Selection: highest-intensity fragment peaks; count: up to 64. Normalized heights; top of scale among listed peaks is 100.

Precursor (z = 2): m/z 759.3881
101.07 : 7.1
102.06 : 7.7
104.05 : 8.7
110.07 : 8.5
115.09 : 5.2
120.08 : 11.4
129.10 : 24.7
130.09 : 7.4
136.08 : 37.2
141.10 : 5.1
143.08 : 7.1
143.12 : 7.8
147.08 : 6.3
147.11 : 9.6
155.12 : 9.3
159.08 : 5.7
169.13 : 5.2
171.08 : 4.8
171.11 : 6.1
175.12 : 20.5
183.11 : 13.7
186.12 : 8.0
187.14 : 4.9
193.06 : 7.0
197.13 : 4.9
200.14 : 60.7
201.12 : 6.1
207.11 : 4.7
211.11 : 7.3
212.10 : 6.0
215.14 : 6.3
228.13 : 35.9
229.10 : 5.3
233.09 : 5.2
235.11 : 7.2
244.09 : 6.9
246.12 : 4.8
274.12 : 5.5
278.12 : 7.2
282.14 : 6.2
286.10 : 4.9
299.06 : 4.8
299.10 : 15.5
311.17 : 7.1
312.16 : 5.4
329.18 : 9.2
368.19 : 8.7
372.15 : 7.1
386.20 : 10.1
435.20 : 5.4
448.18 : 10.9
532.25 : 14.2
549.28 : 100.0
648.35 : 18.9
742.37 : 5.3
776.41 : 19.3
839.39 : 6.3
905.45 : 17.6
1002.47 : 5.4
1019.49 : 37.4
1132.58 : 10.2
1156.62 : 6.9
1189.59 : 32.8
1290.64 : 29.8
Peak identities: 175.12: y1 +R, 549.28: y4 +PNY, 648.35: y5 +V, 776.41: y6 +Q, 905.45: y7 +E, 1019.49: y8 +N, 1132.58: y9 +L, 1189.59: y10 +G, 1290.64: y11 +T, 228.13: b2 +NL, 329.18: b3 +T, 386.20: b4 +G, 742.37: b7 +LNE, 435.20: y3-NH3, 532.25: y4-NH3, 211.11: b2-NH3, 311.17: b3-H2O, 312.16: b3-NH3, 368.19: b4-H2O, 200.14: a2, 143.12: int. GL-CO, 159.08: int. TG, 169.13: int. VP-CO, 171.11: int. GL, 187.14: int. LT-CO, 197.13: int. VP, 212.10: int. PN, 215.14: int. LT, 244.09: int. NE, 278.12: int. NY, 372.15: int. NEQ, 101.07: imm. Q, 102.06: imm. E, 136.08: imm. Y
Possible sequences:
- NLTGLNEQVPNYR (0.99)
Mods: none
Elemental formula: C65H104N20O22
Precursor error: -1.2 ppm
Bond coverage: 9 of 12
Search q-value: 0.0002
Observed mass: 1516.762 Da
Specificity: one end was not made by the enzyme

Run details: Organism: Drosophila melanogaster. Cleavage enzyme: trypsin. The fragmentation method was HCD, and the measurements were made on Q Exactive.